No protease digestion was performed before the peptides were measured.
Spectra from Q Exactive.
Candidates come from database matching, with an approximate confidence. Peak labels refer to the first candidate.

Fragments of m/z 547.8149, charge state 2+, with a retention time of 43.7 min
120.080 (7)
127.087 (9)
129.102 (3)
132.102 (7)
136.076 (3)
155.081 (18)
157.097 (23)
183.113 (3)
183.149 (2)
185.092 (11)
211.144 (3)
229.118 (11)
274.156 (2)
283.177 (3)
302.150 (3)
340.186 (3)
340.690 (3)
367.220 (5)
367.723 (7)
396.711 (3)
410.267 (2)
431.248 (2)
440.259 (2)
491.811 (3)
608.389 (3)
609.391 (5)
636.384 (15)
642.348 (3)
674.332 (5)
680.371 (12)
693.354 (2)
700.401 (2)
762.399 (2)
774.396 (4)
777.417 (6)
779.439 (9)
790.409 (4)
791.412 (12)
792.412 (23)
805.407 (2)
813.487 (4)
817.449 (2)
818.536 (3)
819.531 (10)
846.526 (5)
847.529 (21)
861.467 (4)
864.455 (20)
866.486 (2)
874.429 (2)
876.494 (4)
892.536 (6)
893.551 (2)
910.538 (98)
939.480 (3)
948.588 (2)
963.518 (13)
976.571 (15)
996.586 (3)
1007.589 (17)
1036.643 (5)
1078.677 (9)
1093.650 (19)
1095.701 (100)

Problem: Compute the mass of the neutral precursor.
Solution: Using (m/z − 1.00728) × 2, the mass is 1093.615 Da.

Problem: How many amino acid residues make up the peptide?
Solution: 10 residues.

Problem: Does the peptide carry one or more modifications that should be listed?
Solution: The answer is no.

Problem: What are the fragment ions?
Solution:
132.102 → y1
700.401 → y6
813.487 → y7
910.538 → y8
1007.589 → y9
185.092 → b2
864.455 → b8
963.518 → b9
892.536 → y8-H2O
157.097 → a2
680.371 → int PLRTPD

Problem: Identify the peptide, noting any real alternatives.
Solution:
- SPPLRTPDVL [0.99]

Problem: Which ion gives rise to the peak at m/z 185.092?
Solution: Ion: b2. m/z: 185.092. Corresponds to the first 2 residues (SP), charge 1+.

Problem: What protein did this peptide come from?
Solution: Ribosomal protein S6 kinase alpha-4 (RPS6KA4, O75676), residues 682 to 691.

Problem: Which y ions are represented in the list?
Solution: y1, y6, y7, y8 and y9.